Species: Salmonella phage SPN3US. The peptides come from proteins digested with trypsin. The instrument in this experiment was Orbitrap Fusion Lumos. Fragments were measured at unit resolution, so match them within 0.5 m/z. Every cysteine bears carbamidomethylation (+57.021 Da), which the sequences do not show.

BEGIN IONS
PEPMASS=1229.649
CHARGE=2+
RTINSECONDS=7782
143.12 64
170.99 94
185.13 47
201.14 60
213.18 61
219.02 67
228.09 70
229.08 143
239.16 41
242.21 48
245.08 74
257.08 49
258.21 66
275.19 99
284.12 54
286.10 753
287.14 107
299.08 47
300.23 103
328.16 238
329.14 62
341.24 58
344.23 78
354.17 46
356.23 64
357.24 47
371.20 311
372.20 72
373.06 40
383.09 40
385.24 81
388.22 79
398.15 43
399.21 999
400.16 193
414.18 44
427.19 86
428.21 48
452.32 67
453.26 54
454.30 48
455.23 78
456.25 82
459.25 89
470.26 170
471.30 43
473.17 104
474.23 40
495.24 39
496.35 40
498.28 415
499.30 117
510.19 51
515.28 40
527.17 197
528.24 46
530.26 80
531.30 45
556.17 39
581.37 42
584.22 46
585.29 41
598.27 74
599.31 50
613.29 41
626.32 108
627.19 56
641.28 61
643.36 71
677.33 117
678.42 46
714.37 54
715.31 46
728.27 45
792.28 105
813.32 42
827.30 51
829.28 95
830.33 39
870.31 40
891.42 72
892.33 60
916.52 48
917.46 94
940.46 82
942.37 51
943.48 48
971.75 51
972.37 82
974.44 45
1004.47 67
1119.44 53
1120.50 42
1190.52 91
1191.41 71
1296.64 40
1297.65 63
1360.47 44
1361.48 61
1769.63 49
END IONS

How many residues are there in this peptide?
Residue count: 23.

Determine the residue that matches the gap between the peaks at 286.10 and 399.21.
Gap: 113.11 | Match: leucine or isoleucine (L/I) | Residue mass: 113.08

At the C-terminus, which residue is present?
K, that is, lysine.

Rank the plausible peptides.
AVDLVQPFVEGLADIVDM[+15.9949]AAIQK
Conf.: 99%

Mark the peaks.
143.12,a2
170.99,b2
257.08,y2-H2O
275.19,y2
286.10,b3
371.20,a4 or y3-NH3
388.22,y3
399.21,b4
400.16,b4 isotope
459.25,y4
470.26,a5
498.28,b5
499.30,b5 isotope
530.26,y5
598.27,a6
626.32,b6
627.19,b6 isotope
677.33,y6
678.42,y6 isotope
792.28,y7
870.31,b8
891.42,y8
917.46,y17++
1004.47,y9
1119.44,y10
1120.50,y10 isotope
1190.52,y11
1191.41,y11 isotope